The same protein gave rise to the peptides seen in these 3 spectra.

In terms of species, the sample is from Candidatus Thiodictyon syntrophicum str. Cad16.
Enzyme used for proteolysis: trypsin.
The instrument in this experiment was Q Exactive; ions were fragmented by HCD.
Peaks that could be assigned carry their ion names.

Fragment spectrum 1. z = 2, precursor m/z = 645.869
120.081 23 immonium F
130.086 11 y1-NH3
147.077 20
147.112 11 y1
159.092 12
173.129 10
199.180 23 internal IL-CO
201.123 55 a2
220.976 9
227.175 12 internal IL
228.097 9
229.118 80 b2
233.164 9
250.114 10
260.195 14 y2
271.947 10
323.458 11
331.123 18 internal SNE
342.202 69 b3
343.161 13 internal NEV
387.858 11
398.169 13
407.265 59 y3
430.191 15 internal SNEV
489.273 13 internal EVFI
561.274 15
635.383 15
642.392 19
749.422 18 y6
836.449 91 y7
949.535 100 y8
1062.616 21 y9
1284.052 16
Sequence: LDILSNEVFIK
Conf.: 0.99

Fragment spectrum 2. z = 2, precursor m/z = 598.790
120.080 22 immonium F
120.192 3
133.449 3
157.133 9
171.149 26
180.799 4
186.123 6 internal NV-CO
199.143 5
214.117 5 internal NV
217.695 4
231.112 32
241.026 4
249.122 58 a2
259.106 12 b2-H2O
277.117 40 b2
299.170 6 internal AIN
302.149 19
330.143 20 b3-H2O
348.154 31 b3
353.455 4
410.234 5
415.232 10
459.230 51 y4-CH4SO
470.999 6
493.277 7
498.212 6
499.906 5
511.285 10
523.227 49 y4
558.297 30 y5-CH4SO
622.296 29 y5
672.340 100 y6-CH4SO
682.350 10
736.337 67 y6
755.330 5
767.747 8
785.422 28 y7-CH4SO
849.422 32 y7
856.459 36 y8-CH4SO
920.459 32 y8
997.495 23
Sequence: EFAINVSNM(ox)R
Conf.: 0.99

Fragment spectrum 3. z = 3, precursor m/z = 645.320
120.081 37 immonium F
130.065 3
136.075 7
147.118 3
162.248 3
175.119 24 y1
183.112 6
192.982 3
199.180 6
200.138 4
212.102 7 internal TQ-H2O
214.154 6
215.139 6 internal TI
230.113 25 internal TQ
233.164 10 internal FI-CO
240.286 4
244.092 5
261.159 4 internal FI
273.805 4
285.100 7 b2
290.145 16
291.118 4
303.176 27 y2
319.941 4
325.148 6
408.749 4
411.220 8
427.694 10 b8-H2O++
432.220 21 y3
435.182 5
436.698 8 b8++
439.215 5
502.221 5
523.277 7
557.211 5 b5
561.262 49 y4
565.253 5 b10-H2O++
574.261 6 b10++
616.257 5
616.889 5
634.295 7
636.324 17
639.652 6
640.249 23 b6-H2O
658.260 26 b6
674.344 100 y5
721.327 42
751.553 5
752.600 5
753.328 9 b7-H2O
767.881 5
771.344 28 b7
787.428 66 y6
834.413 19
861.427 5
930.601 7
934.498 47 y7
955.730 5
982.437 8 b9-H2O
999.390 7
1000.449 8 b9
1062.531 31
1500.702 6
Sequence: M(ox)HNGTTITQFIIEEQR
Conf.: 0.99

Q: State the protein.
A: Fructose-1,6-bisphosphatase class 1 (fbp, A0A2K8UEU4).

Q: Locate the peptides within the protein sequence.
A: MHNGTTITQFIIEEQR (1-16), LDILSNEVFIK (68-78), EFAINVSNMR (205-214).

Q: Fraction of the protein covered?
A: Covered: 37 of 337 residues = 11%.